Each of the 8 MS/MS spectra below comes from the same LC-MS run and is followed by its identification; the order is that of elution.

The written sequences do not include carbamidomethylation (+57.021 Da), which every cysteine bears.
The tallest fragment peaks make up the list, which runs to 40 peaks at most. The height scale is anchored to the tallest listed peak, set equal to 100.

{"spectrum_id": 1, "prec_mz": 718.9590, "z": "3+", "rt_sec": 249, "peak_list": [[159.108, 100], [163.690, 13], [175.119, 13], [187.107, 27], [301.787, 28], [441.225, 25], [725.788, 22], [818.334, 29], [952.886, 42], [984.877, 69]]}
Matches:
- SVADM[+15.9949]GQTGPHEEDEDHER (prob. 90%)
Backbone bonds with an ion: 5 of 18
Species: Sordaria macrospora
Annotated peaks: 984.877 is y17 2+; 952.886 is y17-CH4SO 2+; 818.334 is y14 2+; 187.107 is b2; 441.225 is y3; 725.788 is y12 2+; 175.119 is y1

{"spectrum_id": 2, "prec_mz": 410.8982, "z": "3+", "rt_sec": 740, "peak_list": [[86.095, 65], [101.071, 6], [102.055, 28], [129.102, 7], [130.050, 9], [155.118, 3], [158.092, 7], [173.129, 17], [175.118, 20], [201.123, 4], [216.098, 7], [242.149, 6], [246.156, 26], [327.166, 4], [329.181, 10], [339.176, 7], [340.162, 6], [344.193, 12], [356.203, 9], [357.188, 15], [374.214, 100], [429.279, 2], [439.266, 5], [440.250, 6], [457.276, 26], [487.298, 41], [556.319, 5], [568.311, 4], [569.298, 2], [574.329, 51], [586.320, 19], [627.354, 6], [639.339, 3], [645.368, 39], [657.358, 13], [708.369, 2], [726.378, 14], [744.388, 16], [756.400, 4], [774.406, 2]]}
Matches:
- KSQLEASIQAR (prob. 99%)
Backbone bonds with an ion: 8 of 10
Species: Sordaria macrospora
Annotated peaks: 374.214 is y3; 86.095 is imm. L/I; 574.329 is y5; 487.298 is y4; 645.368 is y6; 102.055 is imm. E; 457.276 is b4; 246.156 is y2; 175.118 is y1; 586.320 is b5; 173.129 is int(SI-CO); 744.388 is b7; 357.188 is y3-NH3; 726.378 is b7-H2O; 657.358 is b6; 344.193 is b3; 329.181 is b6 2+; 356.203 is y3-H2O; 158.092 is y1-NH3; 216.098 is int(SQ); 440.250 is b4-NH3; 627.354 is y6-H2O; 101.071 is imm. Q; 242.149 is int(QL); 556.319 is y5-H2O; 439.266 is b4-H2O; 756.400 is y7-H2O; 568.311 is b5-H2O; 201.123 is int(SI); 327.166 is b3-NH3; 639.339 is b6-H2O; 429.279 is a4; 774.406 is y7; 569.298 is b5-NH3

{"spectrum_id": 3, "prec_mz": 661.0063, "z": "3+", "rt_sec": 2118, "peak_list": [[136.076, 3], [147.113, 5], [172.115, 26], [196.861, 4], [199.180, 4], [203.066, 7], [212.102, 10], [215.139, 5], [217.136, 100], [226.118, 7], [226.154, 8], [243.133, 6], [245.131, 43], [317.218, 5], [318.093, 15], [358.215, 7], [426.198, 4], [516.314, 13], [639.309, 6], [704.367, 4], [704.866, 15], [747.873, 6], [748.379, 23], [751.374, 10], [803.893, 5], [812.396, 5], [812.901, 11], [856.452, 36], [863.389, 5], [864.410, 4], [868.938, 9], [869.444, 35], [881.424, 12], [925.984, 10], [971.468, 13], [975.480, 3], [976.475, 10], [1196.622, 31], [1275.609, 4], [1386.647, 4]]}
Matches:
- MLLESPNPKDPQDAQVAK (prob. 99%)
Backbone bonds with an ion: 10 of 17
Species: Sordaria macrospora
Annotated peaks: 217.136 is a2; 245.131 is b2; 856.452 is y8; 1196.622 is y11; 516.314 is y5; 971.468 is y9; 212.102 is int(PN); 868.938 is y16 2+; 226.154 is int(PK); 358.215 is b3; 226.118 is int(PQ); 243.133 is int(LE); 639.309 is int(PQDAQV); 747.873 is y14 2+; 317.218 is y3; 215.139 is int(LE-CO); 812.396 is y15 2+; 147.113 is y1; 803.893 is y15-NH3 2+; 704.367 is y13 2+

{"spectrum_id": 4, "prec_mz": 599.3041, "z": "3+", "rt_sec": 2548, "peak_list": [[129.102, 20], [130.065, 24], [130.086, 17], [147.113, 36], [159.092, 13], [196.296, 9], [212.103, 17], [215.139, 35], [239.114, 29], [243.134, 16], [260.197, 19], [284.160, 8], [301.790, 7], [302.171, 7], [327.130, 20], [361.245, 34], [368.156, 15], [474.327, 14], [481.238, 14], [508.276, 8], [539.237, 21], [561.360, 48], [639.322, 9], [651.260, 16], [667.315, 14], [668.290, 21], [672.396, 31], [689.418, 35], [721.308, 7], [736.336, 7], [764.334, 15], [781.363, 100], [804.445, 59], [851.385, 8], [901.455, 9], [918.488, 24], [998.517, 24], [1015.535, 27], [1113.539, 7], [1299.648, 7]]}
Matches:
- IETHWNPNDQSLTIK (prob. 99%)
Backbone bonds with an ion: 12 of 14
Species: Sordaria macrospora
Annotated peaks: 781.363 is b6; 804.445 is y7; 561.360 is y5; 147.113 is y1; 689.418 is y6; 215.139 is a2; 361.245 is y3; 672.396 is y6-NH3; 239.114 is int(TH); 1015.535 is y9; 918.488 is y8; 998.517 is y9-NH3; 539.237 is int(THWN); 327.130 is int(PND); 129.102 is y1-H2O; 260.197 is y2; 212.103 is int(NP); 130.086 is y1-NH3; 243.134 is b2; 764.334 is b6-NH3; 368.156 is int(ETH); 474.327 is y4; 481.238 is b4; 667.315 is b5; 159.092 is imm. W; 901.455 is y8-NH3; 639.322 is a5; 284.160 is int(SLT-H2O); 508.276 is y9 2+; 302.171 is int(SLT)

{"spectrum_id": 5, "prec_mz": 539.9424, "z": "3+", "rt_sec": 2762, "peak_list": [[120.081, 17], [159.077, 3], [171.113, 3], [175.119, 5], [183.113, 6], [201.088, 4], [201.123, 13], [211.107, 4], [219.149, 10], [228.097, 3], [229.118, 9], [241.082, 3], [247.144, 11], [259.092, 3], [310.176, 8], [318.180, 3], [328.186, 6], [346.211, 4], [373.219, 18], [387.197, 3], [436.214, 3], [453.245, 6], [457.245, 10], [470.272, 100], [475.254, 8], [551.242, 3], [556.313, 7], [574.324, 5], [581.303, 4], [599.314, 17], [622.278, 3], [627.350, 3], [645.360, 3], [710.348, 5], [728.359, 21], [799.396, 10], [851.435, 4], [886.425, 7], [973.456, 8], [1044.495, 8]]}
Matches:
- EVVFVASSAEEPPTR (prob. 99%)
Backbone bonds with an ion: 12 of 14
Species: Sordaria macrospora
Annotated peaks: 470.272 is y4; 728.359 is y6; 373.219 is y3; 599.314 is y5; 120.081 is imm. F; 201.123 is a2; 247.144 is int(VF); 219.149 is int(VF-CO); 799.396 is y7; 457.245 is b4-H2O; 229.118 is b2; 310.176 is b3-H2O; 973.456 is y9; 1044.495 is y10; 475.254 is b4; 556.313 is b5-H2O; 886.425 is y8; 453.245 is y4-NH3; 328.186 is b3; 574.324 is b5; 175.119 is y1; 710.348 is y6-H2O; 211.107 is b2-H2O; 581.303 is y5-H2O; 201.088 is int(AE); 346.211 is int(VVF); 259.092 is int(EE); 645.360 is b6; 627.350 is b6-H2O; 241.082 is int(EE-H2O); 159.077 is int(AS); 318.180 is int(FVA); 171.113 is int(VA)

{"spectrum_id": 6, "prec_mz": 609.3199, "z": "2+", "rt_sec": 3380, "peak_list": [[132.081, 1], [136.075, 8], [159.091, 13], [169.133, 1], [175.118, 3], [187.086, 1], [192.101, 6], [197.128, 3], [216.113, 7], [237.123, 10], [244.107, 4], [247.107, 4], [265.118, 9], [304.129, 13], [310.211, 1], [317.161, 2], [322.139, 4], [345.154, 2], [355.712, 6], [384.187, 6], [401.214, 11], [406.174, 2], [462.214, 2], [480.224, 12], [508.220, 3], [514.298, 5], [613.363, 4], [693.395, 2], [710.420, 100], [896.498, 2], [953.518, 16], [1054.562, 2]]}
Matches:
- YTGWPVIPER (prob. 99%)
Backbone bonds with an ion: 8 of 9
Species: Sordaria macrospora
Annotated peaks: 710.420 is y6; 953.518 is y8; 304.129 is b3-H2O; 159.091 is imm. W; 480.224 is a4; 401.214 is y3; 237.123 is a2; 265.118 is b2; 136.075 is imm. Y; 216.113 is int(GW-CO); 355.712 is y6 2+; 384.187 is y3-NH3; 514.298 is y4; 613.363 is y5; 244.107 is int(GW); 322.139 is b3; 247.107 is b2-H2O; 175.118 is y1; 197.128 is int(PV); 508.220 is b4; 345.154 is int(TGW); 896.498 is y7; 1054.562 is y9; 693.395 is y6-NH3; 310.211 is int(PVI); 169.133 is int(PV-CO)

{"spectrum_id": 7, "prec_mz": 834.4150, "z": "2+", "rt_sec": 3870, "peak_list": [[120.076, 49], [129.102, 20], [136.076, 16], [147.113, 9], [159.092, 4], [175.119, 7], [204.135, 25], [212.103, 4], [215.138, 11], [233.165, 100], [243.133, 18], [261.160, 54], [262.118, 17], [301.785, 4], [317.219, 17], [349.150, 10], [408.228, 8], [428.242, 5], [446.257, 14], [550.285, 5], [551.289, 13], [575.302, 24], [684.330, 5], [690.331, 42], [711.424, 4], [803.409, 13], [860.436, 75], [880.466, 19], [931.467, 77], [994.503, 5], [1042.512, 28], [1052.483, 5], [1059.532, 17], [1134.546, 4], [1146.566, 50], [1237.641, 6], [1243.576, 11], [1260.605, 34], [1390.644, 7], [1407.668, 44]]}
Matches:
- FIFNSQAGIDEELGK (prob. 99%)
Backbone bonds with an ion: 13 of 14
Species: Sordaria macrospora
Annotated peaks: 233.165 is a2; 931.467 is y9; 860.436 is y8; 261.160 is b2; 1146.566 is y11; 1407.668 is y13; 690.331 is y6; 1260.605 is y12; 1042.512 is y10-NH3; 204.135 is y2; 575.302 is y5; 129.102 is y1-H2O; 243.133 is int(EL); 317.219 is y3; 262.118 is int(FN); 1059.532 is y10; 446.257 is y4; 803.409 is y7; 1243.576 is y12-NH3; 215.138 is int(EL-CO); 349.150 is int(FNS); 147.113 is y1; 408.228 is b3; 1390.644 is y13-NH3

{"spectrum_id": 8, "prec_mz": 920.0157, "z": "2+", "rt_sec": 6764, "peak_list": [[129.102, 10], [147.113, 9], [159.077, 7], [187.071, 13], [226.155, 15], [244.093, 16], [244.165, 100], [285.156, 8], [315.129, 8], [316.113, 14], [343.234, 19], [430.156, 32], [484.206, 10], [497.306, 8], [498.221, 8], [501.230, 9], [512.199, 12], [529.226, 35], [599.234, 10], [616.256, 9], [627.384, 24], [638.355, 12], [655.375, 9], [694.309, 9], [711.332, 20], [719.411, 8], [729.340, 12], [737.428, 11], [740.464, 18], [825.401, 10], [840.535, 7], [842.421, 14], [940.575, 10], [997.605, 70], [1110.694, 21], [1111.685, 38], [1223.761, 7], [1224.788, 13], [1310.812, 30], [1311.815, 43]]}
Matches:
- DAENVSLLGTVLGNLVPK (prob. 99%)
Backbone bonds with an ion: 13 of 17
Species: Sordaria macrospora
Annotated peaks: 244.165 is y2; 997.605 is y10; 1311.815 is y13 isotope; 529.226 is b5; 430.156 is b4; 1310.812 is y13; 627.384 is y6; 1110.694 is y11; 711.332 is b7-H2O; 343.234 is y3; 740.464 is y7; 244.093 is int(EN); 226.155 is y2-H2O; 316.113 is b3; 842.421 is b8; 187.071 is b2; 729.340 is b7; 512.199 is b5-NH3; 129.102 is y1-H2O; 599.234 is b6-NH3; 940.575 is y9; 825.401 is b8-NH3; 147.113 is y1; 501.230 is a5; 616.256 is b6; 285.156 is int(LGN); 315.129 is int(AEN); 1223.761 is y12; 159.077 is a2

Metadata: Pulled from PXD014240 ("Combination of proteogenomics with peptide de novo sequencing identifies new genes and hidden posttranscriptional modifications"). In terms of species, the sample is from Sordaria macrospora. Protease for the digest: trypsin.